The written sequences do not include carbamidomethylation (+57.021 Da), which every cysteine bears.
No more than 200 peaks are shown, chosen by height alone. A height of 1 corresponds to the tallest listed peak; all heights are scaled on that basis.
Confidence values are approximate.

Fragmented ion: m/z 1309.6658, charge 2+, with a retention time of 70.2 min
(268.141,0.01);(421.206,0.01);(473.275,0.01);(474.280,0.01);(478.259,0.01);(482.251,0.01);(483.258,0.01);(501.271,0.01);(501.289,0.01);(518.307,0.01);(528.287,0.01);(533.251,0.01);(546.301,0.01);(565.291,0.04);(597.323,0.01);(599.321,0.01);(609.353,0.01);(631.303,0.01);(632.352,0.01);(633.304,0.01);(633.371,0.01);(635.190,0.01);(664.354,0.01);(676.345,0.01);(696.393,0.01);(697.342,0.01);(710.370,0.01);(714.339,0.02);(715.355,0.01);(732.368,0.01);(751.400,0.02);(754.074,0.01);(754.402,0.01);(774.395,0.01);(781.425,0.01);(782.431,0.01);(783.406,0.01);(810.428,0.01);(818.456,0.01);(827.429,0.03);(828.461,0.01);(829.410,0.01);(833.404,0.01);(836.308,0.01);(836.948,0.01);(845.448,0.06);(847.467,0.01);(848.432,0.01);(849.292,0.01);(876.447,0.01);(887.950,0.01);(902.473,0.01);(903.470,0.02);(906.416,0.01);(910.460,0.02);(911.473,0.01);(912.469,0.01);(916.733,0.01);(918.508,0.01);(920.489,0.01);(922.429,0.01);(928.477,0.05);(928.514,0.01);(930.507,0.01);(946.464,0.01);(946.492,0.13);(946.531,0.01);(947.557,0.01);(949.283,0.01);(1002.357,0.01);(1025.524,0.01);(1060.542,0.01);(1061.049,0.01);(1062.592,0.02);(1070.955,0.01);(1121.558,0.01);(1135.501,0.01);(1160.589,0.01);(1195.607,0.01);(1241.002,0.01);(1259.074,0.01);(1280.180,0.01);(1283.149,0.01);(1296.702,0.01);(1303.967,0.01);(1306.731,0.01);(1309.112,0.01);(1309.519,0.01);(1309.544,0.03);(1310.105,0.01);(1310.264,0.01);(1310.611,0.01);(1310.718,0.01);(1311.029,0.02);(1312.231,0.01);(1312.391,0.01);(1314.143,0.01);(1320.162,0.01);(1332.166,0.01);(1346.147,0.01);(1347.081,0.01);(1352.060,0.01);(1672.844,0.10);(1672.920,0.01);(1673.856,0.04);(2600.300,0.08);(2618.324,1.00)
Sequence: VEATVMTLTPPSSQNPTLSVSTTTR
Chance of being right: 90%
Theoretical neutral mass: 2617.3269 Da; Mass error: -3.8 ppm; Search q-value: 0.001; Order taken from the database: V1-E2, A3-M6, P10-N15, P16-L18, T22-R25
Assigned peaks: 946.492 is b9, 1672.844 is y16, 845.448 is b8, 928.477 is b9-H2O, 1673.856 is y16 M+1, 565.291 is y5, 827.429 is b8-H2O, 751.400 is y7, 714.339 is b7-H2O, 1062.592 is y10, 732.368 is b7, 1195.607 is y23++, 631.303 is b6, 836.948 is y16++, 478.259 is y4, 664.354 is y6, 1025.524 is b10-H2O, 847.467 is y8-NH3

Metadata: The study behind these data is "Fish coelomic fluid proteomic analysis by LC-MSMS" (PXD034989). Digestion of the proteins employed trypsin. These spectra were measured on timsTOF Pro.